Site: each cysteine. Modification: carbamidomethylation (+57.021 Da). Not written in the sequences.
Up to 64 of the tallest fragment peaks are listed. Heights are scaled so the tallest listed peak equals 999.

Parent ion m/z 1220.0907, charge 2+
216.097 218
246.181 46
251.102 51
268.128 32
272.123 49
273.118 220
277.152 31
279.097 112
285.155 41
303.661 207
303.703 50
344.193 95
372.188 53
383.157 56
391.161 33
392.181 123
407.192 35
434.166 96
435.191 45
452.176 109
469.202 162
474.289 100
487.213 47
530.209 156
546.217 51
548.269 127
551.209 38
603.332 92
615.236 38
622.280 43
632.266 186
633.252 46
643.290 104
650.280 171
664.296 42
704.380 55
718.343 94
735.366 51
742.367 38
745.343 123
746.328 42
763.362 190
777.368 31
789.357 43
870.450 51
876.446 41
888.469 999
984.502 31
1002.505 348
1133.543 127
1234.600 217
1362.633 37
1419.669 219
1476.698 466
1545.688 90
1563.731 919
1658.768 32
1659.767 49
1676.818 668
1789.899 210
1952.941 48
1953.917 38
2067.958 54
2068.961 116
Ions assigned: 246.181 is y(2)+ +VK | 474.289 is y(4)+ +DI | 603.332 is y(5)+ +E | 704.380 is y(6)+ +T | 888.469 is y(8)+ +PS | 1002.505 is y(9)+ +N | 1133.543 is y(10)+ +M | 1234.600 is y(11)+ +T | 1362.633 is y(12)+ +Q | 1419.669 is y(13)+ +G | 1476.698 is y(14)+ +G | 1563.731 is y(15)+ +S | 1676.818 is y(16)+ +I | 1789.899 is y(17)+ +I | 1952.941 is y(18)+ +Y | 2067.958 is y(19)+ +D | 216.097 is b(2)+ +SQ | 273.118 is b(3)+ +G | 372.188 is b(4)+ +V | 487.213 is b(5)+ +D | 650.280 is b(6)+ +Y | 763.362 is b(7)+ +I | 876.446 is b(8)+ +I | 870.450 is y(8)-H2O+ | 984.502 is y(9)-H2O+ | 1659.767 is y(16)-NH3+ | 469.202 is b(5)-H2O+ | 632.266 is b(6)-H2O+ | 633.252 is b(6)-NH3+ | 745.343 is b(7)-H2O+ | 746.328 is b(7)-NH3+ | 344.193 is a(4)+ | 622.280 is a(6)+ | 735.366 is a(7)+ | 251.102 is DY-CO internal | 272.123 is GVD internal | 277.152 is YI internal | 279.097 is DY internal | 285.155 is QGV internal | 392.181 is DYI internal | 530.209 is PSTED internal | 643.290 is PSTEDI internal | 2068.961 is y(19)+ isotope
Leading candidate: SQGVDYIISGGQTMNPSTEDIVK
Match confidence: 0.99
Monoisotopic mass: 2438.1635 Da | Matched intensity: 84% | Backbone bonds with an ion: 18 of 22 | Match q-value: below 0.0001 | Residues the ladder does not order: S1-Q2, P16-S17, D20-I21, V22-K23

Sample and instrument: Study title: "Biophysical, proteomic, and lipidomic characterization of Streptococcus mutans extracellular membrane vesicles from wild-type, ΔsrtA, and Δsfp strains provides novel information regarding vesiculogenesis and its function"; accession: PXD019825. The sample material stems from Streptococcus mutans serotype C. Sample details: material: cytoplasmic membrane; medium: Terleckyj defined medium; genotype: wild type. enzyme=trypsin. Which instrument? Q Exactive HF.